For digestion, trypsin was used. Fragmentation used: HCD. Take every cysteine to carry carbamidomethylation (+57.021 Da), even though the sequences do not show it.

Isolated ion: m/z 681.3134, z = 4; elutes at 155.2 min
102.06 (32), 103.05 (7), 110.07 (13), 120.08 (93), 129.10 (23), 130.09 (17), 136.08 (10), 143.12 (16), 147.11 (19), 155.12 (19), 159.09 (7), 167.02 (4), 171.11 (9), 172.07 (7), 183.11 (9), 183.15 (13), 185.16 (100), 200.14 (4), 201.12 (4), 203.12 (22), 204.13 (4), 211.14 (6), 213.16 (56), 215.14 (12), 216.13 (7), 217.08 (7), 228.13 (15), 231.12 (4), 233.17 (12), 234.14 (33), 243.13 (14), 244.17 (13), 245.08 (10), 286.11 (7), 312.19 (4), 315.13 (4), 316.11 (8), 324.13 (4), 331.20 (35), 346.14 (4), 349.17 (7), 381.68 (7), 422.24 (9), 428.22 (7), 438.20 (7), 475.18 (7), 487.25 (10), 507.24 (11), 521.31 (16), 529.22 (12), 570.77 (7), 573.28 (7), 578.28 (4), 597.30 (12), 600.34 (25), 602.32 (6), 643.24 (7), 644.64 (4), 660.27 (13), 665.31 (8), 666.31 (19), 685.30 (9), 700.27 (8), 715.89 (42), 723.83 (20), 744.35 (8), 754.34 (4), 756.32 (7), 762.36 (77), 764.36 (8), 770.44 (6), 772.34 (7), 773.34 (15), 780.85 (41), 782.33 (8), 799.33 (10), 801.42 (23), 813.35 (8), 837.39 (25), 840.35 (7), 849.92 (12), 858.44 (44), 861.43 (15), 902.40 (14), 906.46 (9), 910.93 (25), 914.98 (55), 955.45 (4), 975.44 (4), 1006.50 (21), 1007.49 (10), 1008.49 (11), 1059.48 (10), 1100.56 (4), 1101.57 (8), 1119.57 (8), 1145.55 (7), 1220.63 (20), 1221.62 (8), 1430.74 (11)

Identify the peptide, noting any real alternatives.
VMDEANLEFLNN[Deamidated]GEHFVPSAGTDSK
Match probability: 98%

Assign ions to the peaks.
120.08,imm. F
762.36,y8
780.85,y15++
234.14,y2
102.06,imm. E
837.39,y16++
910.93,y17++
129.10,y1-H2O
203.12,a2
723.83,y14++
666.31,y13++
147.11,y1
130.09,y1-NH3
861.43,y9
110.07,imm. H
660.27,b6
529.22,int. PSAGTD
1008.49,y10
507.24,y5
665.31,y7
744.35,y8-H2O
316.11,int. DEA
772.34,y15-NH3++
643.24,b6-NH3
475.18,b4
428.22,int. EANL
349.17,y3
1145.55,y11
216.13,y2-H2O
381.68,y8++
756.32,b7-NH3
573.28,y11++
975.44,y18++
324.13,int. GEH
231.12,b2
315.13,int. EAN
346.14,b3
578.28,y6

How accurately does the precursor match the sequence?
The m/z should be 681.3130 in theory, so the error is +0.6 ppm.

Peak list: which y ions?
y1, y2, y3, y5, y6, y7, y8, y9, y10, y11, y13, y14, y15, y16, y17 and y18.

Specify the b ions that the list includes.
b2, b3, b4 and b6.